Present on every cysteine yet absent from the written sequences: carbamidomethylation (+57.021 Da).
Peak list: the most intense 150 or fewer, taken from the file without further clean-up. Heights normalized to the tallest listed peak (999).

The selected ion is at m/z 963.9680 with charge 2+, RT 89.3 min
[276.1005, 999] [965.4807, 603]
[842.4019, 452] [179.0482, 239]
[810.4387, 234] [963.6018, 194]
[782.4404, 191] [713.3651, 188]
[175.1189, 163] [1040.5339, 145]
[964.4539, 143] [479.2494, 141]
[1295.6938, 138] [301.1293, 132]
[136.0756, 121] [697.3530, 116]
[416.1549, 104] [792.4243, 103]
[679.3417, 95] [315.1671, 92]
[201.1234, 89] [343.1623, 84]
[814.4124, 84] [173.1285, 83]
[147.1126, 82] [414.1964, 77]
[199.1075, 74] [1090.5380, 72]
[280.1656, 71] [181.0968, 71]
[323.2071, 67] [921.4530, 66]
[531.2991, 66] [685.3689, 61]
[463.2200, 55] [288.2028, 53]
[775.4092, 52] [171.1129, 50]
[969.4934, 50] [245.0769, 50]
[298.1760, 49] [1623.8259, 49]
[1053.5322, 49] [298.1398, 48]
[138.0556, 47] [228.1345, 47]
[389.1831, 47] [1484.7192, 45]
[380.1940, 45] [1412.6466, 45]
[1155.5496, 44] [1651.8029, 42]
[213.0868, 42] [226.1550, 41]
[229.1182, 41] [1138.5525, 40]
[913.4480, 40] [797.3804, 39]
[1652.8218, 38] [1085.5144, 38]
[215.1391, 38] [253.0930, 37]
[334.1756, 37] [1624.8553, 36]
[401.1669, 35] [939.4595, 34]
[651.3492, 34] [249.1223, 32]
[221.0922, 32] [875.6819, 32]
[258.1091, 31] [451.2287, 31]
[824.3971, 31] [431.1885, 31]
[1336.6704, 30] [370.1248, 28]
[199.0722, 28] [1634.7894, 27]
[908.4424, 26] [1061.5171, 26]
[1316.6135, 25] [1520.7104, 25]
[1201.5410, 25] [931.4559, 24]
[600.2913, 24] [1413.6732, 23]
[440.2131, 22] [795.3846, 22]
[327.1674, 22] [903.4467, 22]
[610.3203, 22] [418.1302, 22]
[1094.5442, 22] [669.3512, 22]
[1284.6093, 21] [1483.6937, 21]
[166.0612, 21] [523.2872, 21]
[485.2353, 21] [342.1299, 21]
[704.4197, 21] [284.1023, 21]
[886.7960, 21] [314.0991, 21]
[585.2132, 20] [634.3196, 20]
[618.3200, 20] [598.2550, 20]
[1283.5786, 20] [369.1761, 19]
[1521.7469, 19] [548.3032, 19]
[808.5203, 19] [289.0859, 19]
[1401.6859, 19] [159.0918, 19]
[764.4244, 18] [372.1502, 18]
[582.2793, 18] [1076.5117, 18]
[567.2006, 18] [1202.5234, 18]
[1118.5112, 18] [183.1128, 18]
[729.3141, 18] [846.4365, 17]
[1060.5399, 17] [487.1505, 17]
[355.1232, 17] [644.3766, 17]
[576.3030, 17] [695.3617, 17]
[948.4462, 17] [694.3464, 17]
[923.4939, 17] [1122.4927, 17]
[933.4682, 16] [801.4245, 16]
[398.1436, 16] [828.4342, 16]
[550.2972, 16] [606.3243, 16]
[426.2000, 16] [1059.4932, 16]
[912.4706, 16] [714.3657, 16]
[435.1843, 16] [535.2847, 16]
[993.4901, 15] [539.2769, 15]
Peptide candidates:
- YGIELHEPPKAESSIPC	high, 99%
Mods: only the fixed ones | Formula: C85H131N21O28S | Theoretical neutral mass: 1925.9193 Da | Error: +1.1 ppm | Protein: NADH dehydrogenase [ubiquinone] flavoprotein 1, mitochondrial (A0A3Q0KC95) | Residues: 459-475 | Species: Schistosoma mansoni | Order not shown by the fragments: Y1-G2, P9-A11, E12-S14
Ions assigned: 136.0756: imm(Y), 179.0482: y1, 221.0922: b2, 276.1005: y2, 280.1656: internal SIP-H2O, 298.1760: internal SIP, 323.2071: internal PPK, 334.1756: b3, 380.1940: internal ELH, 389.1831: y3, 463.2200: b4, 523.2872: internal PPKAE, 548.3032: a5, 576.3030: b5, 610.3203: internal PPKAES, 618.3200: b11++, 685.3689: a6, 695.3617: b6-H2O, 713.3651: b6, 714.3657: b6 13C, 797.3804: y14++, 814.4124: a7, 824.3971: b7-H2O, 842.4019: b7, 921.4530: b8-H2O, 939.4595: b8, 1085.5144: y10, 1520.7104: b14-H2O, 1521.7469: b14-NH3, 1623.8259: a15, 1634.7894: b15-NH3, 1651.8029: b15

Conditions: Species of origin: Schistosoma mansoni. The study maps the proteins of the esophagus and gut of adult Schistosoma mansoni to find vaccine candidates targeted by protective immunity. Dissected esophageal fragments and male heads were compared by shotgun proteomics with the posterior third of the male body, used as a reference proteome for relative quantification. Recorded for this sample: material: male head; time: adult, 45 days after mouse infection; sex: male. Enzyme: trypsin.